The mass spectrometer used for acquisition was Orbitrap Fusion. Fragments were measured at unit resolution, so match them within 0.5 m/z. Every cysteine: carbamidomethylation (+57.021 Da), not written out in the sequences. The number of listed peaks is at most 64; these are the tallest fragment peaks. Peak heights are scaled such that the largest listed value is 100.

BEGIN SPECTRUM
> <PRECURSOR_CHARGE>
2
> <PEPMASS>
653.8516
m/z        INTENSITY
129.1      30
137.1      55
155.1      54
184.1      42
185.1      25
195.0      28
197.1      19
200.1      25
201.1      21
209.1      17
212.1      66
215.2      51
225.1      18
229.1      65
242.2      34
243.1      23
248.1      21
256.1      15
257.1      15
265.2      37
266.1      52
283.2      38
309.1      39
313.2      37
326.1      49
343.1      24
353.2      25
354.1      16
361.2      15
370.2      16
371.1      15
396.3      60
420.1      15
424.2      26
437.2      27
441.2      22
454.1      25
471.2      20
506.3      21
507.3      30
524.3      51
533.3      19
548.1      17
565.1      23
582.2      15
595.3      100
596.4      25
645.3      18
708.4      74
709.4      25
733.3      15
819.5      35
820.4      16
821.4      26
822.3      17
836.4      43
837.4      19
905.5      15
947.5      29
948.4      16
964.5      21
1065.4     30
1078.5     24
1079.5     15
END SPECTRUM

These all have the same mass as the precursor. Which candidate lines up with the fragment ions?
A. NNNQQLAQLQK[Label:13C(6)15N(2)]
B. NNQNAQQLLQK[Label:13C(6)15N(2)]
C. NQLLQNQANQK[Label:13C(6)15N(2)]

A
Number of matched b and y ions: 12 for A, 8 for B and 5 for C.

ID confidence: 0.99
Labelled peaks: 155.1 (y1); 283.2 (y2); 396.3 (y3); 524.3 (y4); 595.3 (y5); 708.4 (y6); 836.4 (y7); 964.5 (y8); 1078.5 (y9); 229.1 (b2); 343.1 (b3); 471.2 (b4); 137.1 (y1-H2O); 265.2 (y2-H2O); 266.1 (y2-NH3); 506.3 (y4-H2O); 507.3 (y4-NH3); 947.5 (y8-NH3); 212.1 (b2-NH3); 326.1 (b3-NH3); 454.1 (b4-NH3); 582.2 (b5-NH3); 596.4 (y5 13C); 709.4 (y6 13C); 837.4 (y7 13C); 948.4 (y8-NH3 13C); 1079.5 (y9 13C)